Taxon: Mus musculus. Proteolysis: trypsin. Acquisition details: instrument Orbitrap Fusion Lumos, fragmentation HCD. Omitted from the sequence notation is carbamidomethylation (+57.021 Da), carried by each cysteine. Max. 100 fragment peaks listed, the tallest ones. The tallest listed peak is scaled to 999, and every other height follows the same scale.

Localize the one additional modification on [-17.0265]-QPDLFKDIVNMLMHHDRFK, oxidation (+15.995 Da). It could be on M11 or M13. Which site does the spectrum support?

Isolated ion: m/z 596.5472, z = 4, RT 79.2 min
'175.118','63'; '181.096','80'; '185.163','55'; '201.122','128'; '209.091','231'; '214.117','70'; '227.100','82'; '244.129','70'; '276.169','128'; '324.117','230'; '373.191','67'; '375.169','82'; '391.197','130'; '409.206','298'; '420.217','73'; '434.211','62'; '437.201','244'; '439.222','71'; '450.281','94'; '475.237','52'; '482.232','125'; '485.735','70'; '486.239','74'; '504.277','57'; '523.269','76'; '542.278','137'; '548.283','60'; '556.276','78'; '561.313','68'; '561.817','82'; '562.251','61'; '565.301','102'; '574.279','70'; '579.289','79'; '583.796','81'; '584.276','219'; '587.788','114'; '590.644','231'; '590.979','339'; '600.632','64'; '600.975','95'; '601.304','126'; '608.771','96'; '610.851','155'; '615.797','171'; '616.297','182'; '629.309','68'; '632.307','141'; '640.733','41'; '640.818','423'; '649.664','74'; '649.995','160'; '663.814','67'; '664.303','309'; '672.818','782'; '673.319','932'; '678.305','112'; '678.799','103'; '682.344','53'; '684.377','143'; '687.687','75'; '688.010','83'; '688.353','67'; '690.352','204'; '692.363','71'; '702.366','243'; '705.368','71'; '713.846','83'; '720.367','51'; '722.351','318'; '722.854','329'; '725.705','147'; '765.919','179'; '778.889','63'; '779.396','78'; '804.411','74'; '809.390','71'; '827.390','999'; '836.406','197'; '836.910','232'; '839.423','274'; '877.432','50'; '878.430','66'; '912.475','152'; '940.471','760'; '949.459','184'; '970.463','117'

Supporting ion data: y7^2+ at 485.735, y8^2+ at 542.278 and y7 at 970.463. Fit: M11, not M13. The site is M11: [-17.0265]-QPDLFKDIVNM[+15.9949]LMHHDRFK.

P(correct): 0.99
Annotated peaks:
450.28  y3
565.30  y4
702.37  y5
839.42  y6
420.22  y6^2+
970.46  y7
485.74  y7^2+
542.28  y8^2+
615.80  y9^2+
672.82  y10^2+
722.35  y11^2+
778.89  y12^2+
836.41  y13^2+
600.63  y14^3+
649.66  y15^3+
725.71  y17^3+
209.09  b2
324.12  b3
437.20  b4
584.28  b5
827.39  b7
940.47  b8
276.17  y2-H2O
548.28  y4-NH3
583.80  y9-CH4SO^2+
640.82  y10-CH4SO^2+
663.81  y10-H2O^2+
664.30  y10-NH3^2+
690.35  y11-CH4SO^2+
713.85  y11-NH3^2+
804.41  y13-CH4SO^2+
809.39  b7-H2O
181.10  a2
409.21  a4
556.28  a5
912.48  a8
214.12  internal VN
244.13  internal KD
375.17  internal NM[+15.9949]L
391.20  internal FKD
504.28  internal DLFK
486.24  y7^2+ M+1
616.30  y9^2+ M+1
650.00  y15^3+ M+1
673.32  y10^2+ M+1
722.85  y11^2+ M+1
779.40  y12^2+ M+1
836.91  y13^2+ M+1